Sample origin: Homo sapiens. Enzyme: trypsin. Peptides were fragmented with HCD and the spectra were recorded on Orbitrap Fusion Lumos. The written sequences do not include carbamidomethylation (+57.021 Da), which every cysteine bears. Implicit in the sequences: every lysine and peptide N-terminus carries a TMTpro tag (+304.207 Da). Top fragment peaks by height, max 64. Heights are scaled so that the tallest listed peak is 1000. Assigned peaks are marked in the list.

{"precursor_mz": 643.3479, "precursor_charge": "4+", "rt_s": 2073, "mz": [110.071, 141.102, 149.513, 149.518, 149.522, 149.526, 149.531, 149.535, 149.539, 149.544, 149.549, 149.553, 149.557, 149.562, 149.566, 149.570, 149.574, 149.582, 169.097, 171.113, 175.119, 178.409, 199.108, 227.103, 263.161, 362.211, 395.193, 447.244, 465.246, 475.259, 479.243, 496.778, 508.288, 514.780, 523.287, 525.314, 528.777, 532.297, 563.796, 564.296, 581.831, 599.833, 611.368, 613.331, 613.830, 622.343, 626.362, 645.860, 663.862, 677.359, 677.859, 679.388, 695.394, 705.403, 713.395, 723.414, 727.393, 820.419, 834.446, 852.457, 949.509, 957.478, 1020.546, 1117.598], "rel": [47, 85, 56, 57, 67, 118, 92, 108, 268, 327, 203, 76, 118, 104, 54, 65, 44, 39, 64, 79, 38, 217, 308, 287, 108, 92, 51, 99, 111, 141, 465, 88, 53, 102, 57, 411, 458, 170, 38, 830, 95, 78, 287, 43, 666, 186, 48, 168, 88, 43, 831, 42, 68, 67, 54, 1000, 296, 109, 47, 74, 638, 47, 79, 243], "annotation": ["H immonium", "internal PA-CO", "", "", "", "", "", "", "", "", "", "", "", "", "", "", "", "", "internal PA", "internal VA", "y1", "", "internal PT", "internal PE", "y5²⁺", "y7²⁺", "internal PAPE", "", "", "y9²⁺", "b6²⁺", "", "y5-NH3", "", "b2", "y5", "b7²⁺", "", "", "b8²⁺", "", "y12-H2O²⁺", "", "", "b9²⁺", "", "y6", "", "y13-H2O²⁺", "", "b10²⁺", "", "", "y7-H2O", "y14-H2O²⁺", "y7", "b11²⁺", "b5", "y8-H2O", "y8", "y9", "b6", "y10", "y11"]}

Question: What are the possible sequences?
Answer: AM[Oxidation]PAEHVAVQVPAPEPTPGPVR
Est. probability: 99%
Also possible: n/a

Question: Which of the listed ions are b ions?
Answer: b2, b5, b6, b7, b8, b9, b10 and b11.

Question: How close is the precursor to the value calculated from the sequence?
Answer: The mass error is -0.9 ppm, as the calculated m/z is 643.3485.